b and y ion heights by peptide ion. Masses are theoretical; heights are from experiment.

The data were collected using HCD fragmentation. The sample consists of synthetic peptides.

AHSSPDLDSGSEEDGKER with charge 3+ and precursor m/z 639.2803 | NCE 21
pic 175.119 / 3 (y1)
pic 209.103 / 39 (b2)
pic 296.135 / 8 (b3)
pic 383.167 / 5 (b4)
pic 455.699 / 3 (b9^2)
pic 475.215 / 4 (y8^2)
pic 547.241 / 12 (y10^2)
pic 595.247 / 3 (b6)
pic 661.297 / 3 (y12^2)
pic 767.337 / 18 (y14^2)
pic 810.853 / 20 (y15^2)
pic 823.358 / 7 (b8)
pic 854.369 / 100 (y16^2)
pic 862.390 / 3 (y7)
pic 871.361 / 3 (b17^2)

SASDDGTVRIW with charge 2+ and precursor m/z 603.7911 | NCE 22
pic 159.076 / 62 (b2)
pic 205.097 / 80 (y1)
pic 246.108 / 22 (b3)
pic 318.181 / 48 (y2)
pic 361.135 / 18 (b4)
pic 423.727 / 3 (y7^2)
pic 445.204 / 16 (b9^2)
pic 474.282 / 63 (y3)
pic 476.162 / 31 (b5)
pic 481.241 / 3 (y8^2)
pic 501.746 / 23 (b10^2)
pic 524.757 / 82 (y9^2)
pic 533.184 / 5 (b6)
pic 560.275 / 14 (y10^2)
pic 573.351 / 44 (y4)
pic 634.231 / 12 (b7)
pic 674.398 / 22 (y5)
pic 731.420 / 63 (y6)
pic 733.300 / 12 (b8)
pic 846.447 / 54 (y7)
pic 889.401 / 52 (b9)
pic 961.474 / 46 (y8)
pic 1002.485 / 72 (b10)
pic 1048.506 / 100 (y9)

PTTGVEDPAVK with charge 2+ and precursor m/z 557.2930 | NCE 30
pic 147.113 / 13 (y1)
pic 199.108 / 34 (b2)
pic 246.181 / 12 (y2)
pic 300.155 / 4 (b3)
pic 317.218 / 3 (y3)
pic 357.177 / 7 (b4)
pic 379.208 / 1 (y7^2)
pic 414.271 / 100 (y4)
pic 456.245 / 8 (b5)
pic 458.243 / 3 (y9^2)
pic 508.767 / 1 (y10^2)
pic 529.298 / 9 (y5)
pic 585.288 / 4 (b6)
pic 658.341 / 20 (y6)
pic 700.315 / 28 (b7)
pic 757.409 / 9 (y7)
pic 814.430 / 36 (y8)
pic 868.405 / 9 (b9)
pic 915.478 / 76 (y9)
pic 967.473 / 3 (b10)
pic 1016.526 / 38 (y10)

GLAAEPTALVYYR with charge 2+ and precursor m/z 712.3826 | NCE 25
pic 171.113 / 7 (b2)
pic 175.119 / 1 (y1)
pic 242.150 / 17 (b3)
pic 313.187 / 11 (b4)
pic 338.182 / 2 (y2)
pic 442.230 / 17 (b5)
pic 491.771 / 15 (y8^2)
pic 501.246 / 6 (y3)
pic 539.282 / 1 (b6)
pic 556.293 / 2 (y9^2)
pic 600.314 / 5 (y4)
pic 627.330 / 1 (y11^2)
pic 640.330 / 1 (b7)
pic 683.872 / 1 (y12^2)
pic 711.367 / 1 (b8)
pic 713.398 / 4 (y5)
pic 784.435 / 3 (y6)
pic 824.451 / 1 (b9)
pic 885.483 / 3 (y7)
pic 923.520 / 1 (b10)
pic 982.536 / 100 (y8)
pic 1111.578 / 16 (y9)
pic 1182.615 / 9 (y10)
pic 1253.652 / 4 (y11)

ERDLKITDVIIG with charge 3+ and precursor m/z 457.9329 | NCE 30
pic 189.123 / 83 (y2)
pic 401.178 / 13 (b3)
pic 428.748 / 30 (b7^2)
pic 486.261 / 79 (b8^2)
pic 514.262 / 12 (b4)
pic 535.796 / 100 (b9^2)
pic 592.338 / 25 (b10^2)
pic 642.357 / 29 (b5)
pic 755.441 / 28 (b6)
pic 856.489 / 13 (b7)
pic 971.516 / 22 (b8)

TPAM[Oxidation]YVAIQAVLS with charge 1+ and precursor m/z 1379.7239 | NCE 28
pic 270.145 / 3 (b3)
pic 417.180 / 21 (b4)
pic 517.298 / 3 (y5)
pic 580.244 / 34 (b5)
pic 679.312 / 80 (b6)
pic 750.349 / 100 (b7)
pic 863.433 / 93 (b8)
pic 991.492 / 52 (b9)
pic 1062.529 / 75 (b10)
pic 1161.597 / 69 (b11)
pic 1274.681 / 17 (b12)

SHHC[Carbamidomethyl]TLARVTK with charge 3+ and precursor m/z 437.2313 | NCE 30
pic 147.113 / 26 (y1)
pic 225.098 / 80 (b2)
pic 543.298 / 100 (y9^2)
pic 574.367 / 30 (y5)
pic 687.451 / 11 (y6)
pic 788.499 / 26 (y7)
pic 948.530 / 13 (y8)

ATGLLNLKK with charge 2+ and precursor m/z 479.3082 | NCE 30
pic 147.113 / 100 (y1)
pic 173.092 / 52 (b2)
pic 230.114 / 7 (b3)
pic 275.208 / 16 (y2)
pic 343.198 / 11 (b4)
pic 364.755 / 6 (y6^2)
pic 388.292 / 12 (y3)
pic 393.266 / 43 (y7^2)
pic 443.790 / 78 (y8^2)
pic 502.335 / 21 (y4)
pic 615.419 / 42 (y5)
pic 683.409 / 13 (b7)
pic 728.503 / 6 (y6)
pic 785.524 / 78 (y7)
pic 886.572 / 6 (y8)

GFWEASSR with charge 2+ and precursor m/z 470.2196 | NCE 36
pic 175.119 / 18 (y1)
pic 205.097 / 6 (b2)
pic 262.151 / 6 (y2)
pic 349.183 / 21 (y3)
pic 368.175 / 1 (y6^2)
pic 391.176 / 3 (b3)
pic 420.220 / 91 (y4)
pic 520.219 / 1 (b4)
pic 549.263 / 100 (y5)
pic 735.342 / 57 (y6)

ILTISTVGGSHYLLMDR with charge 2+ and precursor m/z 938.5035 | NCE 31
pic 175.119 / 19 (y1)
pic 227.175 / 33 (b2)
pic 290.146 / 7 (y2)
pic 328.223 / 43 (b3)
pic 421.186 / 9 (y3)
pic 534.270 / 8 (y4)
pic 574.779 / 9 (y10^2)
pic 615.330 / 4 (b12^2)
pic 624.314 / 5 (y11^2)
pic 647.354 / 11 (y5)
pic 674.838 / 5 (y12^2)
pic 718.354 / 21 (y13^2)
pic 774.896 / 9 (y14^2)
pic 810.418 / 10 (y6)
pic 825.419 / 17 (y15^2)
pic 881.961 / 5 (y16^2)
pic 947.477 / 11 (y7)
pic 1034.509 / 6 (y8)
pic 1091.530 / 21 (y9)
pic 1148.552 / 100 (y10)
pic 1229.652 / 4 (b12)
pic 1247.620 / 36 (y11)
pic 1342.737 / 3 (b13)
pic 1348.668 / 29 (y12)
pic 1435.700 / 64 (y13)
pic 1548.784 / 8 (y14)
pic 1649.832 / 12 (y15)

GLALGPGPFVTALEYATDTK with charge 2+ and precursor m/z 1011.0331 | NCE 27
pic 147.113 / 4 (y1)
pic 171.113 / 9 (b2)
pic 242.150 / 55 (b3)
pic 248.160 / 13 (y2)
pic 355.234 / 11 (b4)
pic 363.187 / 6 (y3)
pic 412.255 / 17 (b5)
pic 464.235 / 9 (y4)
pic 509.308 / 4 (b6)
pic 535.272 / 10 (y5)
pic 566.330 / 11 (b7)
pic 698.336 / 12 (y6)
pic 728.372 / 9 (y13^2)
pic 756.883 / 2 (y14^2)
pic 805.409 / 100 (y15^2)
pic 810.451 / 2 (b9)
pic 827.378 / 11 (y7)
pic 833.920 / 82 (y16^2)
pic 890.462 / 32 (y17^2)
pic 909.519 / 7 (b10)
pic 925.980 / 8 (y18^2)
pic 940.462 / 9 (y8)
pic 1081.604 / 7 (b12)
pic 1112.547 / 29 (y10)
pic 1194.688 / 11 (b13)
pic 1211.615 / 9 (y11)
pic 1323.731 / 2 (b14)
pic 1358.684 / 3 (y12)
pic 1455.737 / 20 (y13)
pic 1512.758 / 7 (y14)
pic 1609.811 / 33 (y15)
pic 1666.832 / 26 (y16)

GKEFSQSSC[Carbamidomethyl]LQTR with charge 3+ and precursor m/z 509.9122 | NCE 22
pic 175.119 / 9 (y1)
pic 186.124 / 12 (b2)
pic 202.616 / 4 (y3^2)
pic 259.158 / 9 (y4^2)
pic 276.167 / 26 (y2)
pic 315.166 / 4 (b3)
pic 339.166 / 38 (b6^2)
pic 339.174 / 38 (y5^2)
pic 382.682 / 34 (b7^2)
pic 382.690 / 34 (y6^2)
pic 404.225 / 61 (y3)
pic 426.198 / 27 (b8^2)
pic 426.206 / 27 (y7^2)
pic 462.235 / 16 (b4)
pic 490.235 / 9 (y8^2)
pic 506.214 / 7 (b9^2)
pic 517.309 / 78 (y4)
pic 533.751 / 14 (y9^2)
pic 549.267 / 13 (b5)
pic 562.756 / 7 (b10^2)
pic 607.285 / 3 (y10^2)
pic 626.785 / 4 (b11^2)
pic 671.806 / 2 (y11^2)
pic 677.325 / 100 (b6)
pic 677.340 / 100 (y5)
pic 764.357 / 53 (b7)
pic 764.372 / 53 (y6)
pic 851.389 / 41 (b8)
pic 851.404 / 41 (y7)
pic 1011.420 / 7 (b9)
pic 1124.504 / 2 (b10)